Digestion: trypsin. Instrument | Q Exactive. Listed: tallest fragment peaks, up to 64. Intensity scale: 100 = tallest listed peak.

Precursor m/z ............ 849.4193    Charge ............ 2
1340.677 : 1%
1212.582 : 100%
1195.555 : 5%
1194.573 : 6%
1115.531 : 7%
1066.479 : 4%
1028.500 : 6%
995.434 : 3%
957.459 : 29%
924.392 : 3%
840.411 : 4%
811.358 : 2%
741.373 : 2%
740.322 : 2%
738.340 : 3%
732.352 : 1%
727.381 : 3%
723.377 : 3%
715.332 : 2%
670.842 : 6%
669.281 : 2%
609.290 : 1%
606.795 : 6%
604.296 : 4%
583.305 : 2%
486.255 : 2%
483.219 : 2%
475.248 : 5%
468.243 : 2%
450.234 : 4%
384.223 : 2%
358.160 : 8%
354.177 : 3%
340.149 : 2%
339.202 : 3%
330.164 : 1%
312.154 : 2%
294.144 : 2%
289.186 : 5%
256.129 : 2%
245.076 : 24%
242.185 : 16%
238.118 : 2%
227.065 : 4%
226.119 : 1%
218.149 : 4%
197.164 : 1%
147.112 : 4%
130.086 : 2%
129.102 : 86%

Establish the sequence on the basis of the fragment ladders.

For precursor m/z 849.4193 and charge 2+: neutral mass 1696.824 Da.

Start at 19.018 (water plus a proton) and follow the y series from the C-terminus:
y1 147.112: +128.094 = K
y2 218.149: +71.037 = A
y3 289.186: +71.037 = A
y(n) 475.248: +186.062 = a gap that could be W, or A + D, or E + G
y(n) 604.296: +129.048 = E
y(n) 732.352: +128.056 = Q
y(n) 957.459: +225.107 = a gap that could be P + Q
y(n) 1028.500: +71.041 = A
y(n) 1115.531: +87.031 = S
y(n) 1212.582: +97.051 = P
y(n) 1340.677: +128.095 = K
Delta mass, final y ion to intact peptide (MH+): 357.15 = residues left unassigned

From the N-terminus, the b series, with one proton (1.007) as its origin:
b2 245.076: +244.069 = a gap that could be D + E, or M(+15.99) + P
b3 358.160: +113.084 = L/I
b4 486.255: +128.095 = K
b5 583.305: +97.050 = P
b7 741.373: +158.068 = a gap that could be A + S, or G + T

So far the sequence reads [244.069 Da]LKPSA[225.107 Da]QE[186.062 Da]AAK, with masses in place of the unread parts. Each L may be isoleucine.

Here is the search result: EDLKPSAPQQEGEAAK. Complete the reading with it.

ED weighs 244.070, for the gap of 244.069.
PQ weighs 225.111, for the gap of 225.107.
GE weighs 186.064, for the gap of 186.062.
Whole peptide: calculated 1696.827 Da, measured 1696.824.

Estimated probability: 0.99
Annotation: {"y_1": 147.112, "y_2": 218.149, "y_3": 289.186, "y_5": 475.248, "y_6": 604.296, "y_7": 732.352, "y_9": 957.459, "y_10": 1028.500, "y_11": 1115.531, "y_12": 1212.582, "y_12^2": 606.795, "y_13": 1340.677, "y_13^2": 670.842, "y_14^2": 727.381, "b_2": 245.076, "b_3": 358.160, "b_4": 486.255, "b_5": 583.305, "b_7": 741.373, "y_1-18": 129.102, "y_1-17": 130.086, "y_12-18": 1194.573, "y_12-17": 1195.555, "b_2-18": 227.065, "b_3-18": 340.149, "b_4-18": 468.243, "a_3": 330.164, "parent-18^2": 840.411, "int PQ": 226.119, "int PSA-18": 238.118, "int LK": 242.185, "int PSA": 256.129, "int PQQ": 354.177, "int KPSA": 384.223, "int PQQE": 483.219, "int PQQEGE": 669.281}